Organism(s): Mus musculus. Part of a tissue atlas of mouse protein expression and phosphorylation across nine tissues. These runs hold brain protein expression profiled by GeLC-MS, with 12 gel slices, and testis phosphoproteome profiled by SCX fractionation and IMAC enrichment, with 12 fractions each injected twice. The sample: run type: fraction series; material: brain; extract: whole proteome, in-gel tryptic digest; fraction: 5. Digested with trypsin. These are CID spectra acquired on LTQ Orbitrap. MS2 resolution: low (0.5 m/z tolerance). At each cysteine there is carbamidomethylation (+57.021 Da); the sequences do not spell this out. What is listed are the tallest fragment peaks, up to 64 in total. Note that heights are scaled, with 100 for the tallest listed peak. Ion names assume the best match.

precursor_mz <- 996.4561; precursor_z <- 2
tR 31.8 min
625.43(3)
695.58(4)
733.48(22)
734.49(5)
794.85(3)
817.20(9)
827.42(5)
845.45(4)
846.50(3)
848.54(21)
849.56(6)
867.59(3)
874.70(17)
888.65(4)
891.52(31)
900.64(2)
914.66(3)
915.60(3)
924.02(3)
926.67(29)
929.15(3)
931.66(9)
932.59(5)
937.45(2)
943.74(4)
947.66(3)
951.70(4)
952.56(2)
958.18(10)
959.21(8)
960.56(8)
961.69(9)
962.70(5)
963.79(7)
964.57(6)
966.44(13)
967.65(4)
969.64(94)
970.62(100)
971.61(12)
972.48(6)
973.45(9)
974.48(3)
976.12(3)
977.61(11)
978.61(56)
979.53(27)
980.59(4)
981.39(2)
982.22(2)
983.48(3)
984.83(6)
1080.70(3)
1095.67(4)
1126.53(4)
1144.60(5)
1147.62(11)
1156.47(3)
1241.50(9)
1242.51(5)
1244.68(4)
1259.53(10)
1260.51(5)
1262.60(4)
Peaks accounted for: 733.48 -> y7 | 734.49 -> y7 M+1 | 817.20 -> y15²⁺ | 827.42 -> b7-H2O | 845.45 -> b7 | 846.50 -> b7 M+1 | 848.54 -> y8 | 849.56 -> y8 M+1 | 874.70 -> y16²⁺ | 961.69 -> y9 | 962.70 -> y9 M+1 | 1126.53 -> b10-H2O | 1144.60 -> b10 | 1147.62 -> y11 | 1241.50 -> b11-H2O | 1244.68 -> y12-H2O | 1259.53 -> b11 | 1260.51 -> b11 M+1 | 1262.60 -> y12
Call: EDDKNQDSVIN[Deamidated]GTEAEVK
Probability: 0.99
PTMs: deamidation on N11 | Monoisotopic mass: 1990.8967 Da | Precursor mass error: +0.5 ppm | Bonds covered: 7 of 17 | Protein match: Striatin (Strn, O55106) | Residues: 197-214 | Taxon: Mus musculus | Neutral mass: 1990.898 Da | Stretches of unproven order: E1-D2, K4-Q6, S8-V9, G12-K18